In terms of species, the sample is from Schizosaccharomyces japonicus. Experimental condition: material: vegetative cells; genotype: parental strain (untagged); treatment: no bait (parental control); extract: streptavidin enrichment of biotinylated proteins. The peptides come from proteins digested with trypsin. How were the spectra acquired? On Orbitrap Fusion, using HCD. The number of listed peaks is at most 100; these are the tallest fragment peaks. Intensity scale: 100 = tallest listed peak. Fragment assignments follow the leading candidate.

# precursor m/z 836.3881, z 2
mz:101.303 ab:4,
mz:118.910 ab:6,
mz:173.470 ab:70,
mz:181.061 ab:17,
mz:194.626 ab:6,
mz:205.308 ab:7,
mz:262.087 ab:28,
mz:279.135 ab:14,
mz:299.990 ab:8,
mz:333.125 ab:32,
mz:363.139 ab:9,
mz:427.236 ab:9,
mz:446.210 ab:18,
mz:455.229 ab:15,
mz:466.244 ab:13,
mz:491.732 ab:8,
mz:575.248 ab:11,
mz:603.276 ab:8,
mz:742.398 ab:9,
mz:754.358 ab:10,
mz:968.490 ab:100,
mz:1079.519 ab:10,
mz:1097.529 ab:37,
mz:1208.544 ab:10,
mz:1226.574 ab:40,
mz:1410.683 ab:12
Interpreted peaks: 968.490 y(7); 1226.574 y(9); 1097.529 y(8); 333.125 b(3); 262.087 b(2); 446.210 b(4); 466.244 y(3); 575.248 b(5); 1079.519 y(8)-H2O; 742.398 y(5)
Possible peptides:
1. NM[+15.9949]ALEEPEYIQYR - almost certain, 99%
Modifications: oxidation on M2
Calculated monoisotopic mass: 1670.7610 Da
Mass error: +0.4 ppm
Cleavages seen: 7 of 12
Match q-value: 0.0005
Taxon: Schizosaccharomyces japonicus
Measured neutral mass: 1670.762 Da